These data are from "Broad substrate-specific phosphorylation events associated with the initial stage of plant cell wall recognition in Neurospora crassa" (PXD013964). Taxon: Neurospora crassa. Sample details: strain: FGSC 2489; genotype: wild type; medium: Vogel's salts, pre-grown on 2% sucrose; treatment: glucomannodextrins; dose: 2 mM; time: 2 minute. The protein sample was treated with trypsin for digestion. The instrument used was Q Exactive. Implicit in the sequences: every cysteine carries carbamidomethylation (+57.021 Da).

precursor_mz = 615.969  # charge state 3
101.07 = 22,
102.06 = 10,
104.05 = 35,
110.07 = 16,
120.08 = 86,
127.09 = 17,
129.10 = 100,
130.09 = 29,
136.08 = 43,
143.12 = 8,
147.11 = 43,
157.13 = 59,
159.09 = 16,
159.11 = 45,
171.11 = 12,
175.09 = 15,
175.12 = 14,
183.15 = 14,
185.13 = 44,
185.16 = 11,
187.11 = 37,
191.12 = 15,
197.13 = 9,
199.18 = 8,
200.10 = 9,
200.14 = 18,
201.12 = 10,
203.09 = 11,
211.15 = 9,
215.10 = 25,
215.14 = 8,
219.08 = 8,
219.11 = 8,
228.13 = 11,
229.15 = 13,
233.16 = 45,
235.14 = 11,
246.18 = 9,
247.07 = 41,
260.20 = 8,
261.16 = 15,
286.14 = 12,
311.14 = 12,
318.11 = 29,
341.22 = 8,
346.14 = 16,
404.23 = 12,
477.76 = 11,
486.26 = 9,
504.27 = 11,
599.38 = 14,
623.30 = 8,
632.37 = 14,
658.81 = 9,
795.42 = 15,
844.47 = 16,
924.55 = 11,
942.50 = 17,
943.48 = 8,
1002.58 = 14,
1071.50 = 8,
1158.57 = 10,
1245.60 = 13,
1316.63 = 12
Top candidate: unknown